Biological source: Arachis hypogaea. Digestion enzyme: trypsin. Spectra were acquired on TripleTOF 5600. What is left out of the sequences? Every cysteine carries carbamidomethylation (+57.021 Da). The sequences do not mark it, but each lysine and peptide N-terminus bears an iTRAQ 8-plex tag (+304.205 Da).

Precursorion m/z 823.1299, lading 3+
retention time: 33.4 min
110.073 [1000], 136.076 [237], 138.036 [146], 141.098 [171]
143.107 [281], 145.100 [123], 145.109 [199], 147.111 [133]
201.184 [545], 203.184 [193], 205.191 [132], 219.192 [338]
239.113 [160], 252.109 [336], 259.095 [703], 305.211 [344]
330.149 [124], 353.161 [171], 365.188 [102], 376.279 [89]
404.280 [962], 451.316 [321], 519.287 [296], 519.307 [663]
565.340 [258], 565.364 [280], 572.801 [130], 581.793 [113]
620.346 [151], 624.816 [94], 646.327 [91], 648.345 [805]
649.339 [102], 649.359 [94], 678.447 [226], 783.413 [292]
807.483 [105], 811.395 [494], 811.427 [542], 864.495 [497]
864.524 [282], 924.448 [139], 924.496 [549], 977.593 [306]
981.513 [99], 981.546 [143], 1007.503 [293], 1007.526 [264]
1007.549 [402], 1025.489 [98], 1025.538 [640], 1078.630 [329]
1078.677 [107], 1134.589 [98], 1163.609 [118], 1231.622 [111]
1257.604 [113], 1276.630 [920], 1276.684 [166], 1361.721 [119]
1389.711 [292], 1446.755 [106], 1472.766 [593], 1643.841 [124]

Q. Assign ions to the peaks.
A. 451.316 -> y1, 565.364 -> y2, 678.447 -> y3, 807.483 -> y4, 864.495 -> y5, 977.593 -> y6, 1078.630 -> y7, 404.280 -> b1, 519.307 -> b2, 648.345 -> b3, 811.427 -> b4, 924.496 -> b5, 1025.538 -> b6, 1276.630 -> b8, 1389.711 -> b9, 1007.526 -> b6-H2O, 572.801 -> b7-H2O^2+, 1472.766 -> b10-H2O, 1643.841 -> b12-NH3, 376.279 -> a1, 620.346 -> a3, 783.413 -> a4, 239.113 -> int TH, 252.109 -> int HN, 110.073 -> imm H, 136.076 -> imm Y, 305.211 -> tag ion

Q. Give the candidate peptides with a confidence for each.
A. VDEYITHNLTLGEINK
Chance of being right: 99%
Could also be: -

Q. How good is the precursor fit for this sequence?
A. The expected m/z is 823.1266, making the error +4.0 ppm.

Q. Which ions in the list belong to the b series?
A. b1, b2, b3, b4, b5, b6, b8 and b9.

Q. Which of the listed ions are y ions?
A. y1, y2, y3, y4, y5, y6 and y7.